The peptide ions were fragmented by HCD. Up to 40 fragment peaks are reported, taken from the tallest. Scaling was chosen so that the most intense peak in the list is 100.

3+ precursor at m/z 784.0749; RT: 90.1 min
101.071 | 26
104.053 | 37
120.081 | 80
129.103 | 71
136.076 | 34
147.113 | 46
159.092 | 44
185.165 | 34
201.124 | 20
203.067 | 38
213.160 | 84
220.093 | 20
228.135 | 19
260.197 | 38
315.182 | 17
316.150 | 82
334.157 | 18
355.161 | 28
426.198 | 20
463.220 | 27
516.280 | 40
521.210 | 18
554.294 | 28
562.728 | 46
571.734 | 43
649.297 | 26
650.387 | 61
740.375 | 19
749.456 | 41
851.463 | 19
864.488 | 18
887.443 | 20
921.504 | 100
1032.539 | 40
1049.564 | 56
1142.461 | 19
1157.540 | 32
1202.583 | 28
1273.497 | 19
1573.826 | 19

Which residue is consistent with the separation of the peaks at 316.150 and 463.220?
The observed gap, 147.070, agrees with the residue mass of phenylalanine (F), 147.068.

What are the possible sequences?
SDIFWKPQEAVQGDVGSFVLK
Posterior probability: 99%

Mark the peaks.
147.113 -> y1, 260.197 -> y2, 650.387 -> y6, 749.456 -> y7, 864.488 -> y8, 921.504 -> y9, 1049.564 -> y10, 1573.826 -> y15, 851.463 -> y16²⁺, 203.067 -> b2, 316.150 -> b3, 463.220 -> b4, 649.297 -> b5, 1202.583 -> b10, 129.103 -> y1-H2O, 1032.539 -> y10-NH3, 516.280 -> y10-H2O²⁺, 185.165 -> int(VL-CO), 213.160 -> int(VL), 228.135 -> int(VQ), 315.182 -> int(WK), 334.157 -> int(FW), 355.161 -> int(PQE), 426.198 -> int(PQEA), 101.071 -> Imm-Q, 120.081 -> Imm-F, 159.092 -> Imm-W

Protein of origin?
2-hydroxyacyl-CoA lyase 2 (ILVBL, A1L0T0), residues 384 to 404.